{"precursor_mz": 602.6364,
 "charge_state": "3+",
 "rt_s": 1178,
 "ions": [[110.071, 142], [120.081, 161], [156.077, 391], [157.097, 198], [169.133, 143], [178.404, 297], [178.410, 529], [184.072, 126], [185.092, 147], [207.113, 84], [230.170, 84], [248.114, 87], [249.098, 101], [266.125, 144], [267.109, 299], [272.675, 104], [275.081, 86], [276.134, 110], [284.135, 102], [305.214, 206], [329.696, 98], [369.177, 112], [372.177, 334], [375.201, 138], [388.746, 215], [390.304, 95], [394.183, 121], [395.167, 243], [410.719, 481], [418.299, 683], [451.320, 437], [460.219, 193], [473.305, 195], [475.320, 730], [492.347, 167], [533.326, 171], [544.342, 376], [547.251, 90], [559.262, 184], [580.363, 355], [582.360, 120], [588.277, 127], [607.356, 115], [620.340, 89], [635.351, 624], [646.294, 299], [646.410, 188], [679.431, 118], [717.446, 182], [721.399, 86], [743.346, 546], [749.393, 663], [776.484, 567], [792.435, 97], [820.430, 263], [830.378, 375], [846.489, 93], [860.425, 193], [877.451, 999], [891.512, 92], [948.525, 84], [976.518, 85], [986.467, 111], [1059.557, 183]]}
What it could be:
- [TMTpro]-LGC[Carbamidomethyl]NAGVSPSFQQH (prob. 99%)
Chemical formula: C71[13C]7H121N21[15N]2O24S | Calculated monoisotopic mass: 1804.8851 Da | Precursor mass error: +1.3 ppm | Explained intensity: 61% | Backbone bonds with an ion: 12 of 13 | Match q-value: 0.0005 | Organism: Homo sapiens | Cleavage: one end was not made by the enzyme
Peaks accounted for:
imm. H	110.071
imm. F	120.081
y1	156.077
int(GV)	157.097
int(SP)	185.092
y2-H2O	266.125
y2-NH3	267.109
int(C[Carbamidomethyl]N)	275.081
int(FQ)	276.134
y2	284.135
intact tag	305.214
y6++	372.177
a1	390.304
y3-H2O	394.183
y3-NH3	395.167
b1	418.299
int(PSFQ)	460.219
b2	475.320
y4	559.262
int(PSFQQ)	588.277
a3	607.356
b3	635.351
y5	646.294
a4	721.399
y6	743.346
b4	749.393
a5	792.435
b5	820.430
y7	830.378
b6-NH3	860.425
b6	877.451
a7	948.525
b7	976.518
y9	986.467

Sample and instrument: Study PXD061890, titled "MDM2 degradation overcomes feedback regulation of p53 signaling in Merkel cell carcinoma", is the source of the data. Source organism: Homo sapiens. Digest: trypsin. The instrument in this experiment was Orbitrap Fusion Lumos; ions were fragmented by HCD.